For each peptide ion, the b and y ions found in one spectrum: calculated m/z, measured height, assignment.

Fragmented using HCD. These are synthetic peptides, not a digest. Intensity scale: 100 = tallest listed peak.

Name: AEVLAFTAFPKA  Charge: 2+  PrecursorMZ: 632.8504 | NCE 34
201.087 100 b(2)
218.150 13 y(2)
300.155 45 b(3)
315.203 77 y(3)
413.239 5 b(4)
462.271 19 y(4)
484.277 3 b(5)
533.308 7 y(5)
634.356 11 y(6)
781.424 20 y(7)
852.461 29 y(8)
965.545 17 y(9)
1064.614 7 y(10)

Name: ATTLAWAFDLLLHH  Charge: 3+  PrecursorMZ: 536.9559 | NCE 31
156.077 100 y(1)
173.092 78 b(2)
274.140 13 b(3)
293.136 66 y(2)
316.698 9 y(5)²⁺
374.211 8 y(6)²⁺
387.224 6 b(4)
406.220 60 y(3)
447.745 15 y(7)²⁺
458.261 9 b(5)
483.264 9 y(8)²⁺
519.304 62 y(4)
576.303 38 y(9)²⁺
611.822 35 y(10)²⁺
632.388 46 y(5)
644.340 6 b(6)
668.364 9 y(11)²⁺
715.377 5 b(7)
718.888 7 y(12)²⁺
747.415 77 y(6)
894.483 87 y(7)
965.520 86 y(8)
1151.600 33 y(9)
1222.637 22 y(10)

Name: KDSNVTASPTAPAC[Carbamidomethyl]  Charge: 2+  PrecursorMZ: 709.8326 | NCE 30
179.048 27 y(1)
244.129 11 b(2)
250.086 12 y(2)
347.138 100 y(3)
418.175 9 y(4)
445.204 18 b(4)
544.273 5 b(5)
616.276 11 y(6)
645.320 3 b(6)
703.308 3 y(7)
716.357 6 b(7)
803.389 12 b(8)
1001.490 3 b(10)
1072.527 29 b(11)
1240.617 3 b(13)

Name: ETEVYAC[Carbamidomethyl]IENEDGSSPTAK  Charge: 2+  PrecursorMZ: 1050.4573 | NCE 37
147.113 9 y(1)
218.150 24 y(2)
231.098 35 b(2)
319.198 11 y(3)
360.140 70 b(3)
416.250 100 y(4)
459.209 14 b(4)
503.282 34 y(5)
590.314 10 y(6)
622.272 3 b(5)
647.336 55 y(7)
693.309 2 b(6)
762.363 23 y(8)
891.405 11 y(9)
1005.448 20 y(10)
1134.491 22 y(11)
1247.575 9 y(12)
1407.606 12 y(13)
1478.643 9 y(14)
1641.706 7 y(15)

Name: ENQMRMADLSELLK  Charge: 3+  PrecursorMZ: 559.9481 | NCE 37
147.113 75 y(1)
244.093 5 b(2)
260.197 75 y(2)
295.181 2 y(5)²⁺
373.281 43 y(3)
502.324 25 y(4)
588.326 35 y(10)²⁺
589.356 100 y(5)
653.846 38 y(11)²⁺
659.293 9 b(5)
702.440 40 y(6)
717.876 30 y(12)²⁺
774.897 14 y(13)²⁺
817.467 48 y(7)
888.504 17 y(8)
976.398 12 b(8)
1019.544 11 y(9)
1176.514 14 b(10)